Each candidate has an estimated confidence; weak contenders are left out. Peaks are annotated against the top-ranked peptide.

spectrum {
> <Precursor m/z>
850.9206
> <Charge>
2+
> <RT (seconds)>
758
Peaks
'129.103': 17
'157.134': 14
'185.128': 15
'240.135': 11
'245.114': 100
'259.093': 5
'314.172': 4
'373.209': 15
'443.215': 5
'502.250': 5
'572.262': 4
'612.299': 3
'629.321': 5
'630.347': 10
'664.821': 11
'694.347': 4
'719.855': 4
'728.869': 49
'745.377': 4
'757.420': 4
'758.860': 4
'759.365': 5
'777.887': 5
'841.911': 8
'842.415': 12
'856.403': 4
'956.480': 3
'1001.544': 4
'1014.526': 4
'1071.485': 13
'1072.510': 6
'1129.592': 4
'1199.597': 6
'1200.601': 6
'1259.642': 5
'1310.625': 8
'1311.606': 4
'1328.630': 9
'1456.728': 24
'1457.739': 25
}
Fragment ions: a2 = 157.134, b2 = 185.128, y2 = 245.114, EE internal = 259.093, b3 = 314.172, y3 = 373.209, b4 = 443.215, y4 = 502.250, b5 = 572.262, y5 = 630.347, b11^2+ = 664.821, y11^2+ = 694.347, b12-H2O^2+ = 719.855, b12^2+ = 728.869, y6 = 745.377, y12^2+ = 758.860, y12^2+ isotope = 759.365, precursor-H2O^2+ = 841.911, precursor-NH3^2+ = 842.415, y7-NH3 = 856.403, b8 = 956.480, y8 = 1001.544, b9 = 1071.485, y9 = 1129.592, b10 = 1199.597, b10 isotope = 1200.601, b11-H2O = 1310.625, b11-NH3 = 1311.606, b11 = 1328.630, b12 = 1456.728, b12 isotope = 1457.739
Candidate sequences: {"ALEEEQKQDKEKPE": "almost certain"}
Mods: none
Molecular formula: C71H117N19O29
Theoretical neutral mass: 1699.8265 Da
Intensity explained: 87%
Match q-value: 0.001
Source protein: Protein-cysteine N-palmitoyltransferase HHAT-like protein (HHATL, Q9HCP6)
Residues: 491-504
Taxon: Homo sapiens
Measured neutral mass: 1699.827 Da
Stretches of unproven order: A1-L2, K7-Q8, P13-E14

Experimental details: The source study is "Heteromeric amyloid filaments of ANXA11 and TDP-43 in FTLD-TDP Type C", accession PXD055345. The analysed material came from Homo sapiens. The protein sample was treated with chymotrypsin for digestion. These are HCD spectra acquired on Q Exactive Plus.